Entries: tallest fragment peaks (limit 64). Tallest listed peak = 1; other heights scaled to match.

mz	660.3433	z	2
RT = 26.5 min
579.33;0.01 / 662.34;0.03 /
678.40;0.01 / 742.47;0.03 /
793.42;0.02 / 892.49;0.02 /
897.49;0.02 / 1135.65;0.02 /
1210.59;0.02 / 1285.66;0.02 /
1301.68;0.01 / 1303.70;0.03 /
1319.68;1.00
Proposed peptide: SGGGFGDARINIR 60% / something else 40%
Assignments:
579.33;0.01 ? / 662.34;0.03 ? /
678.40;0.01 ? / 742.47;0.03 y6 /
793.42;0.02 ? / 892.49;0.02 ? /
897.49;0.02 y8-NH3 / 1135.65;0.02 ? /
1210.59;0.02 ? / 1285.66;0.02 ? /
1301.68;0.01 ? / 1303.70;0.03 ? /
1319.68;1.00 prec

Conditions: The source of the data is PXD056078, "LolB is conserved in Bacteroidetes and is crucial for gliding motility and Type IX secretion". This one is from Flavobacterium johnsoniae. Digest: trypsin. MS used: timsTOF Pro.